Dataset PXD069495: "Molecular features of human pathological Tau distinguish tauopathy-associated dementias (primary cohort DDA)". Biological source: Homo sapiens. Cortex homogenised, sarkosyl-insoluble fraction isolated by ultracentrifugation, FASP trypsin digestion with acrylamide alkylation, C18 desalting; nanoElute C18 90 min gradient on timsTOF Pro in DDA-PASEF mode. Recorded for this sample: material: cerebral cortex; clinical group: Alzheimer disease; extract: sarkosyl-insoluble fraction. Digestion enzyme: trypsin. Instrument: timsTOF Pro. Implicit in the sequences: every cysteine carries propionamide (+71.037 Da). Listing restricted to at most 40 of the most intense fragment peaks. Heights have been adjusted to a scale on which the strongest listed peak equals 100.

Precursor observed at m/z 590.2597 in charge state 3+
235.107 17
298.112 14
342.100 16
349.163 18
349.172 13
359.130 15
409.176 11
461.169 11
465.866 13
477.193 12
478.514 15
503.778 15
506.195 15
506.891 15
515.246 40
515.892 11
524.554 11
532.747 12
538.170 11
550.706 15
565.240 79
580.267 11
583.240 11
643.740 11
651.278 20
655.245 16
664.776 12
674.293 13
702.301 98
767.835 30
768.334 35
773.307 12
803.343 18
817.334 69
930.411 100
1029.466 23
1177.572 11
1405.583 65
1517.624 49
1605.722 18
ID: YAQDDFVLDHSECR (99%)
Modified residues: only the fixed ones | Formula: C75H109N21O27S | Calculated mass: 1767.7522 Da | Intensity explained: 62% | Bond coverage: 8 of 13 | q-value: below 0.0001 | Species: Homo sapiens | Measured neutral mass: 1767.757 Da | Order taken from the database: Q3-F6, S11-E12, C13-R14
Fragment ions: 349.16 y2; 565.24 y4; 702.30 y5; 817.33 y6; 930.41 y7; 1029.47 y8; 515.25 y8 2+; 767.84 y12 2+; 1605.72 y13; 803.34 y13 2+; 235.11 b2; 580.27 y9-NH3 2+; 1517.62 y12-NH3; 461.17 b4-NH3; 768.33 y12 2+ 13C